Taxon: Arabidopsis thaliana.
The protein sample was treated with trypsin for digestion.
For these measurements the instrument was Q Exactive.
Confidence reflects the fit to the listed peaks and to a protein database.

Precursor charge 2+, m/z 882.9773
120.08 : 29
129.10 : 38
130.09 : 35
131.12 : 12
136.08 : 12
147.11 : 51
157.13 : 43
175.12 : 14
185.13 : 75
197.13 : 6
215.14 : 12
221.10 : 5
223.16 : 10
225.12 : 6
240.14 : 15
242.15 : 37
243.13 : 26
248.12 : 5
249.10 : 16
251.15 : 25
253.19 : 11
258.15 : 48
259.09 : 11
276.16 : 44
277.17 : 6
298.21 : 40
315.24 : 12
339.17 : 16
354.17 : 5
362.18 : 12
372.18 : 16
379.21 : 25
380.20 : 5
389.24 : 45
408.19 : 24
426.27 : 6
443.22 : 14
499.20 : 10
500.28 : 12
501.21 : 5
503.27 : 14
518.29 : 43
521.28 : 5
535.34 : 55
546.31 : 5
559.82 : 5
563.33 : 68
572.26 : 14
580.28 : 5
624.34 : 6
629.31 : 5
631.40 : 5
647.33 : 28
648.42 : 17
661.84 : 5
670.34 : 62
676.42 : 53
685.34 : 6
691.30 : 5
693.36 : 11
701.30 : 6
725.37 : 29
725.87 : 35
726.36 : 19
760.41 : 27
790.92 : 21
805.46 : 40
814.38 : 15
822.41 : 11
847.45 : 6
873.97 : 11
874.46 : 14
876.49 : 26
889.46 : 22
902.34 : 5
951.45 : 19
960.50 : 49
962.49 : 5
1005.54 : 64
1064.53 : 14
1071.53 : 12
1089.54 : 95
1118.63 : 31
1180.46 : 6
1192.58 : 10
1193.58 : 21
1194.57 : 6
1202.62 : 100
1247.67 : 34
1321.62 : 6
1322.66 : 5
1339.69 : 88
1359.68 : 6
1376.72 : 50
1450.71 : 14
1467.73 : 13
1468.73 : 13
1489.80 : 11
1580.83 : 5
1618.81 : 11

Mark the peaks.
y1 +K 147.11, y2 +E 276.16, y3 +L 389.24, y4 +E 518.29, y5 +E 647.33, y6 +L 760.41, y7 +E 889.46, y8 +A 960.50, y9 +E 1089.54, y10 +L 1202.62, y11 +H 1339.69, y11 2+ 670.34, y12 +Q 1467.73, y13 +L 1580.83, y13 2+ 790.92, b2 +AL 185.13, b3 +L 298.21, b4 +Q 426.27, b5 +H 563.33, b6 +L 676.42, b7 +E 805.46, b8 +A 876.49, b9 +E 1005.54, b9 2+ 503.27, b10 +L 1118.63, b10 2+ 559.82, b11 +E 1247.67, b11 2+ 624.34, b12 +E 1376.72, b13 +L 1489.80, y1-H2O 129.10, y1-NH3 130.09, y2-H2O 258.15, y4-H2O 500.28, y5-H2O 629.31, y9-H2O 1071.53, y11-NH3 1322.66, y11-NH3 2+ 661.84, y12-NH3 1450.71, y12-H2O 2+ 725.37, y12-NH3 2+ 725.87, b5-NH3 546.31, b12-NH3 1359.68, a2 157.13, a5 535.34, a6 648.42, p-H2O 2+ 873.97, p-NH3 2+ 874.46, internal LE-CO 215.14, internal HL-CO 223.16, internal LE-H2O 225.12, internal LQ 242.15, internal LE 243.13, internal HL 251.15, internal EE 259.09, internal ELE-H2O 354.17, internal ELE 372.18, internal LQH 379.21, internal LEAE 443.22, y12 iso1 1468.73

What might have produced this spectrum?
{"ALLQHLEAELEELEK": 0.99}

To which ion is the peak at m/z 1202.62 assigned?
It is y10 at m/z 1202.62: the last 10 residues (LEAELEELEK), charge 1+.